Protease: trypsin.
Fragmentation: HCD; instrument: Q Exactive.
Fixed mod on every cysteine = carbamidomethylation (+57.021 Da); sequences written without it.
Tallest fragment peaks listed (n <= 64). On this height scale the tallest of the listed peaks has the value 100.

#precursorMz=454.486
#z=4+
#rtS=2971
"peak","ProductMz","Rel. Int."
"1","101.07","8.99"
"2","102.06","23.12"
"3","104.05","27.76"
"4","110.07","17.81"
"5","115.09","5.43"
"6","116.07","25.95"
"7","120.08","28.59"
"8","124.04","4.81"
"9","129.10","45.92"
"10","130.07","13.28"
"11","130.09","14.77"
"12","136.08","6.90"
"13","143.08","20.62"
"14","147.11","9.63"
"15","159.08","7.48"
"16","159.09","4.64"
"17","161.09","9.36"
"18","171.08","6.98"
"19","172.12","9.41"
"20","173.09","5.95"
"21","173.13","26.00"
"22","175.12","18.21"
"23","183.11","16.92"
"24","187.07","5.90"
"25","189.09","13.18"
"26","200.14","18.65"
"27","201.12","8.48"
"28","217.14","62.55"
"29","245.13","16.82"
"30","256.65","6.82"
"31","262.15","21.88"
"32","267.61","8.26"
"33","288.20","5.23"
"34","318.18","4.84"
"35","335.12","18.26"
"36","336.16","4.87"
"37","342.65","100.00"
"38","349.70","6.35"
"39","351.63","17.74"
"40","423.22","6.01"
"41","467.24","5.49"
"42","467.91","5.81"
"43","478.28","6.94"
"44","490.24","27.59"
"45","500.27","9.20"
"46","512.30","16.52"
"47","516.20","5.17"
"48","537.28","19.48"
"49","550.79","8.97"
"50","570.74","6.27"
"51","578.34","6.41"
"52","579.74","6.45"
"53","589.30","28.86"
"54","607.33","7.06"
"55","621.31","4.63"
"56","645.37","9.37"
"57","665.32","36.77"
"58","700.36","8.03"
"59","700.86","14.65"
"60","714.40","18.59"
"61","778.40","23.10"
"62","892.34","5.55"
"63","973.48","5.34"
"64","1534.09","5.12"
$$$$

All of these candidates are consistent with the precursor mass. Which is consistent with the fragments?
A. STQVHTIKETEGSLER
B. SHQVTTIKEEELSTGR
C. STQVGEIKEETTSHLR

C
The b and y ion matches total 5 for A, 1 for B and 10 for C.

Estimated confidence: 99%
Assigned peaks: [(175.12, "y1"), (288.20, "y2"), (512.30, "y4"), (256.65, "y4^2"), (550.79, "y9^2"), (607.33, "y10^2"), (700.36, "y12^2"), (467.24, "y12^3"), (500.27, "y13^3"), (189.09, "b2"), (171.08, "b2-H2O"), (161.09, "a2"), (101.07, "imm(Q)"), (102.06, "imm(E)"), (110.07, "imm(H)")]